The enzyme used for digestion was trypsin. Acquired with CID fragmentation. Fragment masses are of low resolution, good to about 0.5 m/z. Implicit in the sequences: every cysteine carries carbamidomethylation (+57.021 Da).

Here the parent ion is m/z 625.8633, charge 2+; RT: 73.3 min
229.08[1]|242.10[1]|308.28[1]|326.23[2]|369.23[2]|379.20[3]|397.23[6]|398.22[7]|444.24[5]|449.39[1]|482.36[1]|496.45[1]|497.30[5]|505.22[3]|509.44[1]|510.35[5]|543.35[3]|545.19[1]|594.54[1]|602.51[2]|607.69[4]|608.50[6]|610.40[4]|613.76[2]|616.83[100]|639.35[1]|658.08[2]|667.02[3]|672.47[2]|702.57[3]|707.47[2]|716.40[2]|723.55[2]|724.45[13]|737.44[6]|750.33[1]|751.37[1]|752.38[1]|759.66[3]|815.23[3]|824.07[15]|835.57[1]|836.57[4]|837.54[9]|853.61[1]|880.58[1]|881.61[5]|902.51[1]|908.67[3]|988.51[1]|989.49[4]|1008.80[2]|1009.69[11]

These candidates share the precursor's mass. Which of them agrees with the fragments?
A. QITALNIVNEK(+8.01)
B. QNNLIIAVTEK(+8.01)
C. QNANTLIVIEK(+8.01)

Candidate A. Matched b and y ions: 10 for A, 2 for B and 4 for C.

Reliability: 99%
Matched peaks: 326.23 is b3-NH3, 397.23 is b4-NH3, 398.22 is y3, 497.30 is y4, 510.35 is b5-NH3, 610.40 is y5, 616.83 is p-H2O++, 724.45 is y6, 737.44 is b7-NH3, 836.57 is b8-NH3, 837.54 is y7, 908.67 is y8, 1009.69 is y9